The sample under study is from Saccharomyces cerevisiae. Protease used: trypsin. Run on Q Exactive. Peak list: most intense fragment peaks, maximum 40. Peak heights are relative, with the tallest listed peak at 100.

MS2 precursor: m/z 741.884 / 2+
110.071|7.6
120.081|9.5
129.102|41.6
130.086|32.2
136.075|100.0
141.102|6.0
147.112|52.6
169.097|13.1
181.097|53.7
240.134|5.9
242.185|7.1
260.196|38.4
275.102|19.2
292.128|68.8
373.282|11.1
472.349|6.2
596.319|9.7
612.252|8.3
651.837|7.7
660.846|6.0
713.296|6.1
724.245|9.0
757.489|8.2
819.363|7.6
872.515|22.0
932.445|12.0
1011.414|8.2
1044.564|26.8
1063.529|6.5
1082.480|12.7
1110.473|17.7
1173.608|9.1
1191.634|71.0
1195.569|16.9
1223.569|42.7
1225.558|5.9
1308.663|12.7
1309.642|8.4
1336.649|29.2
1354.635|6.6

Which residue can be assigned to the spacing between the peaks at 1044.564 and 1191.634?
The gap is 147.070, which matches phenylalanine (F), residue mass 147.068.

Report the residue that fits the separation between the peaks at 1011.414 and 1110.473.
Spacing 99.059 -> valine (V), residue mass 99.068.

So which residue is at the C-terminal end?
Lysine (K)

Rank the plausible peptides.
YQFGDDREVLLK (confidence 0.99)

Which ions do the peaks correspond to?
- imm. F, 120.081
- y1-H2O, 129.102
- y1-NH3, 130.086
- imm. Y, 136.075
- y1, 147.112
- y2-H2O, 242.185
- y2, 260.196
- b2-NH3, 275.102
- b2, 292.128
- y3, 373.282
- y4, 472.349
- y10 2+, 596.319
- y11-NH3 2+, 651.837
- y6, 757.489
- y7, 872.515
- b8, 1011.414
- y9, 1044.564
- a9, 1082.480
- b9, 1110.473
- y10, 1191.634
- a10, 1195.569
- b10, 1223.569
- a11, 1308.663
- b11, 1336.649

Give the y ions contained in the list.
y1, y2, y3, y4, y6, y7, y9 and y10.

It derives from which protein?
[NU+] prion formation protein 1 (NEW1, Q08972), residues 905 to 916.

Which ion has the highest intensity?
m/z 136.075 represents imm. Y, namely the immonium ion of tyrosine.